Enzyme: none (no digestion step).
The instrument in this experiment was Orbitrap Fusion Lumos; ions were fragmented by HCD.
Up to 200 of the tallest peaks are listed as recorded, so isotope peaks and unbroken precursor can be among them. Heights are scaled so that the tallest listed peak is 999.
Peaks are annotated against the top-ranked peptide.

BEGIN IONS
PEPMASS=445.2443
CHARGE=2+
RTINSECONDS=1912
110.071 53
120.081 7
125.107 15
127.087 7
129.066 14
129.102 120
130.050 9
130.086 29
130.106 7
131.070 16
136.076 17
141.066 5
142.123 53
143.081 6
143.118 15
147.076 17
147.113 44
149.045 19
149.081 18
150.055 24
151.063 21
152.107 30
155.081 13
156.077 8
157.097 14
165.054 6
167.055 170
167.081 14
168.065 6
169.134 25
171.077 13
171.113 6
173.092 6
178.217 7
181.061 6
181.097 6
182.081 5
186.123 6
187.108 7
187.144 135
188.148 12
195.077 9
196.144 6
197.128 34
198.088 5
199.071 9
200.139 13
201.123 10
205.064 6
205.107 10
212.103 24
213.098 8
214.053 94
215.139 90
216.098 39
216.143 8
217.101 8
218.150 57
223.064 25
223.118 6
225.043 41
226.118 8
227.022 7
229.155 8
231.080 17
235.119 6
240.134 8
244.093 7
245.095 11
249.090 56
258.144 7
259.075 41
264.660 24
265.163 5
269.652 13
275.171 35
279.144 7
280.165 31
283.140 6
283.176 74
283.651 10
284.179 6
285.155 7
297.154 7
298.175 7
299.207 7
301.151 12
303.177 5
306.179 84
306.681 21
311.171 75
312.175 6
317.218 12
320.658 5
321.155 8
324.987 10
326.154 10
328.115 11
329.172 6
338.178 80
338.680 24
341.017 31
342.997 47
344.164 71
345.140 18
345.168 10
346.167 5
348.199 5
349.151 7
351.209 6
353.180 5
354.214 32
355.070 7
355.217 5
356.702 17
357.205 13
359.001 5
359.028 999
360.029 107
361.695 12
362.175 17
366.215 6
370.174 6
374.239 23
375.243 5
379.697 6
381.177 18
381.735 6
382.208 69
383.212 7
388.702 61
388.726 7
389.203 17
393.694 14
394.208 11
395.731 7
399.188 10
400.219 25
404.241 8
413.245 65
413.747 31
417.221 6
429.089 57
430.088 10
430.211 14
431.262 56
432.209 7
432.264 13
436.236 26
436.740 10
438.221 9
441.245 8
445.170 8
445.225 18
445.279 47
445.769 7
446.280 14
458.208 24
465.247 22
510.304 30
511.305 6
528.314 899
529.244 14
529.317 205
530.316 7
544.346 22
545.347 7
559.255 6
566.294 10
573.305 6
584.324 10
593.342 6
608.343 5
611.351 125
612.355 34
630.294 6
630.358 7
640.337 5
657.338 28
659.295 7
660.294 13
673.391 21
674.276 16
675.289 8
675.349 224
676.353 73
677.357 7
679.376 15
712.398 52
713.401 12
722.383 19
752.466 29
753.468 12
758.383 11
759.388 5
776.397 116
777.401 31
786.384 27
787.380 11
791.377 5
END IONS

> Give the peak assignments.
y1 147.113, y2 218.150, y3 317.218, y4 374.239, y5 431.262, y6 528.314, y6^2 264.660, y7 675.349, y7^2 338.178, y8 776.397, y8^2 388.702, b2 215.139, b3 362.175, y1-H2O 129.102, y1-NH3 130.086, y2-H2O 200.139, y2-NH3 201.123, y3-H2O 299.207, y7-CH4SO 611.351, y7-CH4SO^2 306.179, y8-CH4SO 712.398, y8-H2O 758.383, y8-CH4SO^2 356.702, y8-H2O^2 379.697, b2-H2O 197.128, b3-CH4SO 298.175, b3-H2O 344.164, b7-CH4SO 608.343, b8-CH4SO 679.376, a2 187.144, precursor-CH4SO^2 413.245, precursor-H2O^2 436.236, int PGG 212.103, int GGVA 285.155, int PGGV 311.171, int PGGVA 382.208, y1-H2O isotope 130.106, a2 isotope 188.148, b2 isotope 216.143, y6^2 isotope 265.163, y7-CH4SO^2 isotope 306.681, int PGGV isotope 312.175, y7^2 isotope 338.680, b3-H2O isotope 345.168, y8-CH4SO^2 isotope 357.205, y4 isotope 375.243, int PGGVA isotope 383.212, y8^2 isotope 389.203, precursor-CH4SO^2 isotope 413.747, y5 isotope 432.264, precursor-H2O^2 isotope 436.740, y6 isotope 529.317, y6 2nd isotope 530.316, y7-CH4SO isotope 612.355, y7 isotope 676.353, y7 2nd isotope 677.357, y8-CH4SO isotope 713.401, y8-H2O isotope 759.388, y8 isotope 777.401

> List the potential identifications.
LTM[+15.9949]PGGVAK
Chance of being right: 99%

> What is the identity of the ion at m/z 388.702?
m/z: 388.702 | Ion: y8^2 | Description: the last 8 residues (TMPGGVAK), charge 2+

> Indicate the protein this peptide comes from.
SH3 domain-binding protein 2 (SH3BP2, P78314), residues 21 to 29.

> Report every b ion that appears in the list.
b2 and b3.